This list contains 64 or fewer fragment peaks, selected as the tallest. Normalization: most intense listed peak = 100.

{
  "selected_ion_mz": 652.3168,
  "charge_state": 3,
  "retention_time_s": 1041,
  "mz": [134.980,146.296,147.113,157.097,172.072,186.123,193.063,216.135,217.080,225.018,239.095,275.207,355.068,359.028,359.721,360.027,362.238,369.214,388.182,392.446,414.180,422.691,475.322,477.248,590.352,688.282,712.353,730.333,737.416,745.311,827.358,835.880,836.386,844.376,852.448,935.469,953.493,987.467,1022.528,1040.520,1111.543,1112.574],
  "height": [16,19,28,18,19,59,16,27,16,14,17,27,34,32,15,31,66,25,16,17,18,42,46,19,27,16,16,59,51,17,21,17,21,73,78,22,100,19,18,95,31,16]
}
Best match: VGKGSDEGNASTDFDISKK
Match probability: 99%
Also possible: nothing close
Chemical formula: C81H131N23O33 | Calculated monoisotopic mass: 1953.9280 Da | Explained intensity: 78% | Backbone bonds with an ion: 13 of 18 | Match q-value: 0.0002 | Taxon: Aspergillus brasiliensis | Neutral mass: 1953.929 Da
Peaks accounted for:
147.113 y1
275.207 y2
362.238 y3
475.322 y4
590.352 y5
737.416 y6
369.214 y6++
852.448 y7
953.493 y8
477.248 y8++
1040.520 y9
1111.543 y10
835.880 y16++
157.097 b2
730.333 b8
844.376 b9
422.691 b9++
935.469 y8-H2O
1022.528 y9-H2O
827.358 b9-NH3
414.180 b9-NH3++
172.072 internal GN
186.123 internal GK
216.135 internal SK
217.080 internal TD
388.182 internal KGSD
836.386 y16++ 13C

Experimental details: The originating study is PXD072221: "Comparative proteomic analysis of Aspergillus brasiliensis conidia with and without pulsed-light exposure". Sample: Aspergillus brasiliensis CBS 101740. Digestion: trypsin. The instrument was Q Exactive HF.